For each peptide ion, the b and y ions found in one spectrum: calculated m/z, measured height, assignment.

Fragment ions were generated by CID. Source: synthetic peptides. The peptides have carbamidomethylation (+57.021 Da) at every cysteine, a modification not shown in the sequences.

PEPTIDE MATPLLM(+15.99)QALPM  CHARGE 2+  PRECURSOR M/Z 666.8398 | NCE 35
247.111	42	y2
304.133	5	b3
360.195	4	y3
431.232	4	y4
514.269	6	b5
559.291	6	y5
627.353	35	b6
706.326	28	y6
774.389	5	b7
819.410	7	y7
902.447	5	b8
973.485	7	b9
1029.547	21	y9
1086.569	100	b10
1183.621	3	b11

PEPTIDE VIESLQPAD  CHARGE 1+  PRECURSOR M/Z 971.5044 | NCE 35
302.135	2	y3
342.202	2	b3
429.234	4	b4
430.193	7	y4
542.318	22	b5
543.277	1	y5
630.309	4	y6
670.377	100	b6
759.352	9	y7
767.430	5	b7
838.467	40	b8

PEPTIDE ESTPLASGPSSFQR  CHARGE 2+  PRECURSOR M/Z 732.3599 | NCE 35
303.178	2	y2
450.246	5	y3
528.266	2	b5
537.278	5	y4
573.799	100	y11^2
599.304	5	b6
624.310	14	y5
686.336	4	b7
721.363	22	y6
743.357	1	b8
778.384	44	y7
865.416	60	y8
936.453	32	y9
1014.474	1	b11
1049.537	2	y10
1146.590	14	y11
1289.601	2	b13

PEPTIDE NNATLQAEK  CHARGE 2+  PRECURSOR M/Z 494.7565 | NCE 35
147.113	10	y1
229.093	44	b2
276.155	10	y2
300.130	44	b3
347.193	28	y3
380.714	8	y7^2
401.178	21	b4
437.735	21	y8^2
475.251	28	y4
514.262	3	b5
588.335	41	y5
642.321	8	b6
689.383	92	y6
713.358	5	b7
760.420	100	y7
842.400	10	b8
874.463	5	y8

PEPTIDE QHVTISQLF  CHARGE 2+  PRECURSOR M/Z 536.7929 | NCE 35
166.086	13	y1
266.125	1	b2
279.170	22	y2
365.193	3	b3
397.711	18	b7^2
407.229	5	y3
454.253	100	b8^2
466.241	3	b4
494.261	23	y4
579.325	25	b5
607.345	3	y5
666.357	7	b6
708.393	3	y6
794.416	55	b7
807.461	3	y7
907.500	33	b8

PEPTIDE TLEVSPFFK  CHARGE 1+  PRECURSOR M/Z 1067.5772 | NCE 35
344.182	2	b3
441.250	7	y3
443.250	2	b4
530.282	2	b5
538.302	100	y4
625.334	35	y5
627.335	2	b6
724.403	30	y6
774.403	5	b7
853.445	15	y7
921.472	10	b8
966.529	2	y8

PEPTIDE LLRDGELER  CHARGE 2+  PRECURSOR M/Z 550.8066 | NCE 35
175.119	30	y1
227.175	8	b2
249.655	1	b4^2
304.162	4	y2
383.277	12	b3
399.229	2	b7^2
417.246	57	y3
437.723	10	y7^2
463.751	3	b8^2
494.265	13	y8^2
498.303	65	b4
555.325	4	b5
603.310	85	y5
684.367	72	b6
718.337	43	y6
797.452	31	b7
874.438	1	y7
926.494	100	b8

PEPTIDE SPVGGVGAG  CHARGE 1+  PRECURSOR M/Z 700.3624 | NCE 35
284.160	4	b3
303.166	2	y4
341.182	9	b4
360.188	2	y5
398.203	16	b5
417.209	17	y6
497.272	100	b6
516.278	8	y7
554.293	18	b7
613.330	5	y8
625.330	67	b8